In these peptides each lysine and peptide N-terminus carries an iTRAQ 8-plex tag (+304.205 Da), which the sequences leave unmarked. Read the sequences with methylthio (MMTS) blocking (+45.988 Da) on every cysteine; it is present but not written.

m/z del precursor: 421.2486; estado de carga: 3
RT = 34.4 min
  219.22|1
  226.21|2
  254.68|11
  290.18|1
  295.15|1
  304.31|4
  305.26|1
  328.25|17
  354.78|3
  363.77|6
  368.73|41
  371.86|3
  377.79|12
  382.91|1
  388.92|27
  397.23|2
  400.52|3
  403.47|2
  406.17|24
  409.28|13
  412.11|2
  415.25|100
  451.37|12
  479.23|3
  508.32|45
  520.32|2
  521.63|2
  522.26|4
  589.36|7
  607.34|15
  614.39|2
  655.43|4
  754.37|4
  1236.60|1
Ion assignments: 451.37: y1+; 508.32: y2+; 254.68: y2++; 655.43: y3+; 328.25: y3++; 371.86: y4++; 400.52: y5++; 520.32: b3+; 607.34: b4+; 304.31: b4++; 754.37: b5+; 377.79: b5++; 406.17: b6++; 589.36: b4-H2O+; 368.73: b5-H2O++; 415.25: p-H2O+++
Peptide candidates: {"GTGSFGK": "98%"}
Chemical formula: C42[13C]14H92N14[15N]2O16; Theoretical neutral mass: 1260.7288 Da; Cleavages seen: 5 of 6; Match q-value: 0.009

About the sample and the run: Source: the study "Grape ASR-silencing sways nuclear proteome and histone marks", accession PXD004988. Derived from Vitis vinifera. The digestion used trypsin. The mass spectrometer used for acquisition was LTQ Orbitrap Velos. Fragment masses are of low resolution, good to about 0.5 m/z.